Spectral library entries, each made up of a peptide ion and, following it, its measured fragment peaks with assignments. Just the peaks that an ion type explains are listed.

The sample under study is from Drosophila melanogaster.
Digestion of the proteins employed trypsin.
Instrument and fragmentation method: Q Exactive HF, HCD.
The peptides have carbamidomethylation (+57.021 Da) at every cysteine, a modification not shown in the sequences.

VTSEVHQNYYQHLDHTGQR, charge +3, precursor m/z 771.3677
173.129 (39) a2
175.120 (16) y1
183.114 (14) b2-H2O
201.124 (33) b2
266.125 (8) int. HQ
270.145 (25) b3-H2O
360.202 (13) y3
399.188 (14) b4-H2O
413.711 (8) y7++
417.200 (28) b4
461.251 (11) y4
482.243 (31) y8++
598.306 (100) y5
627.803 (8) y10++
653.322 (12) b6
695.317 (8) y6-H2O
713.333 (71) y6
766.367 (28) y12++
781.397 (14) b7
821.880 (52) y13-NH3++
826.415 (55) y7
830.400 (13) y13++
890.411 (14) y14-NH3++
898.920 (56) y14++
963.482 (50) y8
1003.958 (9) y16-H2O++
1056.500 (37) y17++
1058.510 (14) b9
1107.012 (11) y18++
1349.606 (26) b11
1531.724 (15) y12
Confidence in the match: near certain

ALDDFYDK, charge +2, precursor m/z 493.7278
84.081 (11) Imm-K-NH3
86.097 (100) Imm-L/I
88.040 (4) Imm-D
120.081 (33) Imm-F
129.102 (12) y1-H2O
130.087 (8) y1-NH3
136.076 (11) Imm-Y
147.113 (16) y1
157.134 (92) a2
185.129 (20) b2
231.062 (4) int. DD
235.110 (2) int. DF-CO
244.130 (2) y2-H2O
262.140 (17) y2
263.104 (2) int. DF
378.129 (12) int. DDF
425.203 (14) y3
541.192 (1) int. DDFY
572.271 (13) y4
687.304 (8) y5
802.326 (23) y6
Confidence in the match: near certain

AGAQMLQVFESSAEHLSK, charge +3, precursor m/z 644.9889
147.113 (11) y1
200.103 (83) b3
234.145 (24) y2
257.123 (18) int. GAQ
328.162 (15) b4
347.232 (20) y3
373.192 (21) int. QML
459.201 (23) b5
484.290 (22) y4
485.227 (13) y9-H2O++
672.345 (13) y12-H2O++
771.401 (28) y7
858.428 (79) y8
987.476 (63) y9
1134.548 (100) y10
1233.604 (23) y11
1474.780 (15) y13
Confidence in the match: near certain